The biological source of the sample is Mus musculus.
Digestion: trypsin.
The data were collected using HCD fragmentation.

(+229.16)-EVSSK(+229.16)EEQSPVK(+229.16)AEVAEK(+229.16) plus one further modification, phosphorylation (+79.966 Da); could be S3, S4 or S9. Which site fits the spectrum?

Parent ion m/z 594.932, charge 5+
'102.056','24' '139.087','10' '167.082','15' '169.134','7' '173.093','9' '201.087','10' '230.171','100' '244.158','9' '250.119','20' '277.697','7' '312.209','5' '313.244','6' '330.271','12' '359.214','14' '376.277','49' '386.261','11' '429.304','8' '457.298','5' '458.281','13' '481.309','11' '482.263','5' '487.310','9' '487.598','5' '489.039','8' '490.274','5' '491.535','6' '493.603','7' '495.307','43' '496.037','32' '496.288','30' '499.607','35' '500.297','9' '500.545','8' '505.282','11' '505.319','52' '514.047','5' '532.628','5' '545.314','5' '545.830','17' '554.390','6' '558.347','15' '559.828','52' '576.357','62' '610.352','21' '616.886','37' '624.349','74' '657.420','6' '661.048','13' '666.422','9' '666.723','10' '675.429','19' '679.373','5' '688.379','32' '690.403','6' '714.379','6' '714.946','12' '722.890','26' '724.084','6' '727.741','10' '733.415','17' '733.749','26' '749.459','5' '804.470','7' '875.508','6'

S9 carries the modification: (+229.16)-EVSSK(+229.16)EEQS(+79.97)PVK(+229.16)AEVAEK(+229.16). S9, not S4, is consistent with b5++ at 495.307, b6++ at 559.828 and b7++ at 624.349. Ion evidence (b5++ at 495.307, b6++ at 559.828 and b7++ at 624.349) fits S9, not S3.

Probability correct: 0.99
Labelled peaks: immonium E 102.056 | AE-CO internal 173.093 | AE internal 201.087 | cleaved tag 230.171 | y2-H2O++ 244.158 | b1 359.214 | y1 376.277 | K(+229.16)A internal 429.304 | b2 458.281 | y2-H2O 487.310 | b5++ 495.307 | y2 505.319 | y10+++ 532.628 | b3 545.314 | PVK(+229.16) internal 554.390 | y3-H2O 558.347 | b6++ 559.828 | y3 576.357 | y7++ 616.886 | b7++ 624.349 | y4-H2O 657.420 | y8++ 666.422 | y4 675.429 | b8-H2O++ 679.373 | b8++ 688.379 | y9++ 714.946 | b9-H3PO4++ 722.890 | y10-H3PO4++ 749.459 | y5 804.470 | y6 875.508